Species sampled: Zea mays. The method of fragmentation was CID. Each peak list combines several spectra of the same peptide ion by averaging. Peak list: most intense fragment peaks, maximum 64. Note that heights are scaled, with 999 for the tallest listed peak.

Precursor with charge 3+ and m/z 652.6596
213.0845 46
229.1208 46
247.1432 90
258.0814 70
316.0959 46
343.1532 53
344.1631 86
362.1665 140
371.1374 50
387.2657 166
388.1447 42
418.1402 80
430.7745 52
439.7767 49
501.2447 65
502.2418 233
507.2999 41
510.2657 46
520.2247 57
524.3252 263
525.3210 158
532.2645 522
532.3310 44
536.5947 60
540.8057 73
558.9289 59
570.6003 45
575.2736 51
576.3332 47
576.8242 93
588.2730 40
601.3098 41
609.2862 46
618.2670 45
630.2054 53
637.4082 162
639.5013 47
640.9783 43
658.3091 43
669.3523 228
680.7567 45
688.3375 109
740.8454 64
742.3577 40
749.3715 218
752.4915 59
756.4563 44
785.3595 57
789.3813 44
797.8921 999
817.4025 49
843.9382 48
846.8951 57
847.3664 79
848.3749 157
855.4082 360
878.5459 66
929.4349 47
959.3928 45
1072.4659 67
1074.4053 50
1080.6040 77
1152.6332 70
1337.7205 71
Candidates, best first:
1) VFDPC(cam)GEASDQLIHVIR [99%]
PTMs: carbamidomethylation on C5
Molecular formula: C85H134N24O27S
Monoisotopic mass: 1954.9571 Da
Intensity explained: 62%
Cleavages seen: 10 of 16
Residues the ladder does not order: V1-F2, G6-E7, S9-D10, Q11-L12, V15-R17
Peak labels:
m/z 797.8921: y14 2+
m/z 532.2645: y14 3+
m/z 855.4082: y15 2+
m/z 524.3252: y4
m/z 669.3523: y12 2+
m/z 749.3715: y13 2+
m/z 387.2657: y3
m/z 637.4082: y5
m/z 525.3210: y4 13C
m/z 362.1665: b3
m/z 247.1432: b2
m/z 418.1402: int(C(cam)GEA)
m/z 1080.6040: y9
m/z 540.8057: y9 2+
m/z 1337.7205: y12
m/z 878.5459: y7
m/z 740.8454: y13-NH3 2+
m/z 846.8951: y15-NH3 2+
m/z 439.7767: y7 2+
m/z 576.3332: y10 2+
m/z 213.0845: int(DP)
m/z 570.6003: y15 3+
m/z 789.3813: y14-NH3 2+
m/z 507.2999: y4-NH3